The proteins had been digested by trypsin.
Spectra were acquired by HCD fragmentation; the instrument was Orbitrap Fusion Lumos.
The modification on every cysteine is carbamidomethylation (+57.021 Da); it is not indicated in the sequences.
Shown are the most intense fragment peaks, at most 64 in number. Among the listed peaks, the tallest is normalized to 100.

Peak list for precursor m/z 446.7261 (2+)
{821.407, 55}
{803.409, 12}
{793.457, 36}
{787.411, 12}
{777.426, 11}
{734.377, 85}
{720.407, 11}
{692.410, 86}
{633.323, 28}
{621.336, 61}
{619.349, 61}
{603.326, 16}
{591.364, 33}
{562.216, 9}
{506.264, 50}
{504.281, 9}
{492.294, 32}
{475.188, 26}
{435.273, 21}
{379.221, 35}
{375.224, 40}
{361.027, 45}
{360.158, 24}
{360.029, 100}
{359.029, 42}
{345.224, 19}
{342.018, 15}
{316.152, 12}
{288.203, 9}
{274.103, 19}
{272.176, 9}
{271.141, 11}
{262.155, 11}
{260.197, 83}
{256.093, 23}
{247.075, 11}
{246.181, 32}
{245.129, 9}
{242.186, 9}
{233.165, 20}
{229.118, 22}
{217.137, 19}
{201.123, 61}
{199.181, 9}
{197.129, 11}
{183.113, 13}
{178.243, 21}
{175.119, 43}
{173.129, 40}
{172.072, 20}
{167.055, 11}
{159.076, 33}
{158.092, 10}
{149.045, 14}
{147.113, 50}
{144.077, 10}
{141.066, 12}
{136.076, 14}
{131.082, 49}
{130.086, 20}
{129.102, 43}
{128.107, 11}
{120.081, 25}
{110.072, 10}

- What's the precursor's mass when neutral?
  891.438 Da, from (m/z − 1.00728) × 2.

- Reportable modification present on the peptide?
  Modifications to report: none.

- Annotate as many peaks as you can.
  147.113 (y1+ +K) | 260.197 (y2+ +L) | 375.224 (y3+ +D) | 506.264 (y4+ +M) | 619.349 (y5+ +L) | 734.377 (y6+ +D) | 821.407 (y7+ +S) | 159.076 (b2+ +AS) | 274.103 (b3+ +D) | 129.102 (y1-H2O+) | 130.086 (y1-NH3+) | 242.186 (y2-H2O+) | 141.066 (b2-H2O+) | 256.093 (b3-H2O+) | 131.082 (a2+) | 316.152 (int(SDL)) | 360.158 (int(DLM)) | 475.188 (int(DLMD))

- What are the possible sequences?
  ASDLMDLK - 0.99

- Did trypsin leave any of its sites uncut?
  No.

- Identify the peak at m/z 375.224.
  What appears at m/z 375.224 is y3+, namely the last 3 residues (DLK), charge 1+.